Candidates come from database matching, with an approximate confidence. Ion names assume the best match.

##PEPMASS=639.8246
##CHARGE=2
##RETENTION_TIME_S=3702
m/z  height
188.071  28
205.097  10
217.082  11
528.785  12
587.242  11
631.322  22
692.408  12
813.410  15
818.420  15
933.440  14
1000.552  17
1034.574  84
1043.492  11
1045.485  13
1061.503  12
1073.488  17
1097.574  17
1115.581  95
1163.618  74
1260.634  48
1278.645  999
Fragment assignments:
  692.41 y5
  1034.57 y8 +ARD
  1163.62 y9 +E
  587.24 b5
  813.41 b7 +LI
  1097.57 b9 +QR
  217.08 a2
  1278.65 precursor
Best candidate: DEARDLIQRY (prob. 99%)
Mods: none | Chemical formula: C54H87N17O19 | Calculated monoisotopic mass: 1277.6364 Da | Mass error: -1.4 ppm | Share of listed intensity explained: 79% | Bond coverage: 5 of 9 | From protein: Pre-mRNA-processing-splicing factor 8 (PRPF8, Q6P2Q9) | Protein positions: 1104-1113 | Protein's organism: Homo sapiens | Precursor neutral mass: 1277.635 Da
Likely also present: SEQDGERGTLW/2 at m/z 639.29, with y1 205.10, y7 818.42, y8 933.44, y9 1061.50, b10 1073.49

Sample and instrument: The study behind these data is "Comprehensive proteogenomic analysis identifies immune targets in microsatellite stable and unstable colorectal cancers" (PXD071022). Sample origin: Homo sapiens. Experimental condition: material: primary tumor tissue (sigmoid colon); clinical group: colon adenocarcinoma; extract: HLA class I peptides (W6/32 immunoprecipitation). The peptides were analyzed without enzymatic digestion. The instrument was Orbitrap Ascend.